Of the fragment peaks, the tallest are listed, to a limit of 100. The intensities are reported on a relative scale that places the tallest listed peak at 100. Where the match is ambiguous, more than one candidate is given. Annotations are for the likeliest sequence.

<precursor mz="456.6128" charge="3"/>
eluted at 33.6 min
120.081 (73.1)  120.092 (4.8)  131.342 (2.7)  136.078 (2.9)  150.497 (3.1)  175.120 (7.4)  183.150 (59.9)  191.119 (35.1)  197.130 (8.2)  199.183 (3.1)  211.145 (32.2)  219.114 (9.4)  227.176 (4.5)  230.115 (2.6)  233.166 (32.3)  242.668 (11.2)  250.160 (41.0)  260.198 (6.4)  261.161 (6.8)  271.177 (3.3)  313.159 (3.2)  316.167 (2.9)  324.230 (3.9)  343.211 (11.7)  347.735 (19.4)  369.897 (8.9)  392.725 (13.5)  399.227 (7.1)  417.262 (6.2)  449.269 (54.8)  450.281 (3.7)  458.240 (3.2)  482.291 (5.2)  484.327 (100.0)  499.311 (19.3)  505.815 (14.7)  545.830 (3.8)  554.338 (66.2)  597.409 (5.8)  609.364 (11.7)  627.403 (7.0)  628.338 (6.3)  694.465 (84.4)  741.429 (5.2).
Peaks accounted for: none made
Putative peptide: not identified
Measured neutral mass: 1366.817 Da

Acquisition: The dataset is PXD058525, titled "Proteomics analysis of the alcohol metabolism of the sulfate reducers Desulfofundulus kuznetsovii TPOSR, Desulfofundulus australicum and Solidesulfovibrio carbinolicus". Sample conditions: material: cells; genotype: wild type; treatment: electron donor: methanol; dose: 20 mM; medium: sulfate basal medium with cobalt and vitamin B12; time: mid-exponential phase. Proteins were digested with trypsin. Which instrument and fragmentation? Orbitrap Exploris 480 and HCD.